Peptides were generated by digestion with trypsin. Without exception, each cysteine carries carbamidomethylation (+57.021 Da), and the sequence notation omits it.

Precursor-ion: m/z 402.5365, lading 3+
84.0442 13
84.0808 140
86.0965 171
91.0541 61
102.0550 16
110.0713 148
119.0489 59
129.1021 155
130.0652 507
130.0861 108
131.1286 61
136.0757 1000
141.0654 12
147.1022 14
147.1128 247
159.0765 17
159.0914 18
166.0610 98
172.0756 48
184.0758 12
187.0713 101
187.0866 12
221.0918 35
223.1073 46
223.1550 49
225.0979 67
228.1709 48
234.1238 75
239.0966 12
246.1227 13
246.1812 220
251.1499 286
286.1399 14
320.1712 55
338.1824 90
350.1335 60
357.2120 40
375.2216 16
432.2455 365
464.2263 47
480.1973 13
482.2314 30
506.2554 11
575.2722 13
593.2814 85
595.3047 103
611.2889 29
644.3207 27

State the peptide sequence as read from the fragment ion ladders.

The uncharged mass of the precursor at m/z 402.5365 (3+) is 1204.588 Da.

For the y series, read from the C-terminus and start from water plus a proton (19.018):
y1 147.1128: +128.0950 = K
y2 246.1812: +99.0684 = V
y3 375.2216: +129.0404 = E
y4 432.2455: +57.0239 = G
y5 595.3047: +163.0592 = Y
Last y ion to MH+: 610.29 = an unresolved gap

b ions, from the N-terminus, starting at a proton (1.007):
b2 251.1499: +250.1426 = a gap, perhaps H + L/I
b3 338.1824: +87.0325 = S
b5 611.2889: +273.1065 = a gap, perhaps C(+57.02) + L/I, or S + W

That gives [gap 250.1426]S[gap 273.1065]YGEVK; these steps do not settle the rest.

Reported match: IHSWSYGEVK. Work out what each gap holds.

- IH: calculated 250.143, observed 250.1426
- WS: calculated 273.111, observed 273.1065
Its calculated mass is 1204.588 Da, and the precursor gives 1204.588.

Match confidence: 0.99
Assignments:
147.1128	y1
246.1812	y2
375.2216	y3
432.2455	y4
595.3047	y5
251.1499	b2
338.1824	b3
611.2889	b5
129.1021	y1-18
130.0861	y1-17
228.1709	y2-18
357.2120	y3-18
320.1712	b3-18
506.2554	b4-18
593.2814	b5-18
223.1550	a2
159.0765	int GE-28
187.0713	int GE
221.0918	int YG
225.0979	int HS
286.1399	int GEV
350.1335	int YGE
84.0442	immonium E-18
84.0808	immonium K-17
86.0965	immonium L/I
102.0550	immonium E
110.0713	immonium H
136.0757	immonium Y
159.0914	immonium W